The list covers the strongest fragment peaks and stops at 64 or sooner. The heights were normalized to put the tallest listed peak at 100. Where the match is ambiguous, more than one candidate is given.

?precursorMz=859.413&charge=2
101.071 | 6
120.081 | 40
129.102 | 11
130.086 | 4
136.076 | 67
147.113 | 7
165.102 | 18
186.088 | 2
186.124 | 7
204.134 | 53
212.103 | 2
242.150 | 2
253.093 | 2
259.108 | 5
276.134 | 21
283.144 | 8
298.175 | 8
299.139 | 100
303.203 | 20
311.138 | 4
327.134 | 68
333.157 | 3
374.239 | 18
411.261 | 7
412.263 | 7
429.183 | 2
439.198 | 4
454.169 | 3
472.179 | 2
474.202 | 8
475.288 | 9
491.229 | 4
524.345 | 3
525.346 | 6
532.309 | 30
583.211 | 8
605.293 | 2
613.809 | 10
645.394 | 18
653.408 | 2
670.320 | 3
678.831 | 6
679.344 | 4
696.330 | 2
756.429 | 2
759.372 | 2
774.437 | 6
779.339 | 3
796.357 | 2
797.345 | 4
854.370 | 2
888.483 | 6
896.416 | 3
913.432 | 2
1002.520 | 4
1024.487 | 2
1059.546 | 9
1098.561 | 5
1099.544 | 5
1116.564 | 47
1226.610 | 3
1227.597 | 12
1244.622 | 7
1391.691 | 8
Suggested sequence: YYFQGGNNELGTAVGK (0.99)
Formula: C77H112N20O25
Theoretical neutral mass: 1716.8107 Da
Matched intensity: 84%
Bond coverage: 14 of 15
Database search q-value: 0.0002
Species: Saccharomyces cerevisiae
Stretches of unproven order: none
Fragment matches: a2 = 299.14; b2 = 327.13; imm. Y = 136.08; y2 = 204.13; y12 = 1116.56; imm. F = 120.08; y6 = 532.31; internal FQ = 276.13; y3 = 303.20; y4 = 374.24; y7 = 645.39; y13-NH3 = 1227.60; y1-H2O = 129.10; y13-H2O^2+ = 613.81; y5 = 475.29; y11 = 1059.55; internal YF-CO = 283.14; b3 = 474.20; y14 = 1391.69; y2-H2O = 186.12; y1 = 147.11; y13 = 1244.62; y8 = 774.44; y9 = 888.48; imm. Q = 101.07; y12-NH3 = 1099.54; y12-H2O = 1098.56; internal YFQ = 439.20; y10 = 1002.52; internal YF = 311.14; y1-NH3 = 130.09; y13-H2O = 1226.61; internal FQG = 333.16; internal QG = 186.09; y8-H2O = 756.43

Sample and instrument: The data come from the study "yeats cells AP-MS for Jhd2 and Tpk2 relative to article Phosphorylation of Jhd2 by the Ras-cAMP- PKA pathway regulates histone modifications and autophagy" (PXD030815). The sample was sourced from Saccharomyces cerevisiae. The study asks how glucose availability, via the Ras-cAMP-PKA pathway, regulates histone H3K4 trimethylation through phosphorylation of the demethylase Jhd2 by the PKA subunit Tpk2. Affinity purification-mass spectrometry of tagged Jhd2 and Tpk2 from yeast was used to find interacting proteins and to map Jhd2 phosphorylation sites (S321, S340). Conditions of this sample: material: affinity-purified protein complexes from cell lysate; medium: YPD rich medium; time: grown to OD600 1.0; extract: anti-FLAG or IgG bead affinity purification, on-bead trypsin digest. Digestion was done with trypsin. Spectra were acquired by HCD fragmentation; the instrument was Q Exactive HF.